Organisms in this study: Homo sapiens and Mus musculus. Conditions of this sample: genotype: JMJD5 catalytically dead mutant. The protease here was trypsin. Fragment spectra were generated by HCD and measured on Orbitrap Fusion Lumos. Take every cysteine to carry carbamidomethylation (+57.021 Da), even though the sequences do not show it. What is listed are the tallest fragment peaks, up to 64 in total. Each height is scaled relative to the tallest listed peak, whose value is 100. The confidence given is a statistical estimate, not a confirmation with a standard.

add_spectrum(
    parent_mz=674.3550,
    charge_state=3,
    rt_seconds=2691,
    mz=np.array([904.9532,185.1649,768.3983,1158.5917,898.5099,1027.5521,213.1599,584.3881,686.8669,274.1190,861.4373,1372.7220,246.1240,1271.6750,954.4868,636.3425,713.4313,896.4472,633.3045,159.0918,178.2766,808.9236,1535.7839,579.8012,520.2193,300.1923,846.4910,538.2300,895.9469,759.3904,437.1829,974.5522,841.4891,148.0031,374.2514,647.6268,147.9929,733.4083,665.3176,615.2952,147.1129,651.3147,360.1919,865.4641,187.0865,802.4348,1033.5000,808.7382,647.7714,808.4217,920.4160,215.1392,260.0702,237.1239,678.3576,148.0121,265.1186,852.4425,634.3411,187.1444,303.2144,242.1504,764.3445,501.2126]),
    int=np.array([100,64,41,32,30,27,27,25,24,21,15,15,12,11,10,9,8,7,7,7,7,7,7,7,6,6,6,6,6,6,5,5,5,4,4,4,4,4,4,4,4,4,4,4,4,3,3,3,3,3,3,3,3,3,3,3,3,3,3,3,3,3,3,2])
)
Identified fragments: y15++ (904.9532), a2 (185.1649), y13++ (768.3983), y10 (1158.5917), y8 (898.5099), y9 (1027.5521), b2 (213.1599), y5 (584.3881), y12++ (686.8669), SW internal (274.1190), y14++ (861.4373), y12 (1372.7220), SW-CO internal (246.1240), y11 (1271.6750), y16++ (954.4868), y11++ (636.3425), y6 (713.4313), y15-NH3++ (896.4472), immonium W (159.0918), y13 (1535.7839), y10++ (579.8012), b3 (300.1923), SWYT internal (538.2300), y15-H2O++ (895.9469), y13-H2O++ (759.3904), SWY internal (437.1829), y7 (841.4891), y3 (374.2514), y1 (147.1129), TL internal (215.1392), YT-CO internal (237.1239), y12-NH3++ (678.3576), YT internal (265.1186), TL-CO internal (187.1444), y2 (303.2144)
Likeliest peptide: LVSWYTLMEGQEPIARK
P(correct): 99%
Modifications: none | Elemental formula: C92H145N23O26S | Calculated monoisotopic mass: 2020.0452 Da | Intensity explained: 83% | Bond coverage: 15 of 16 | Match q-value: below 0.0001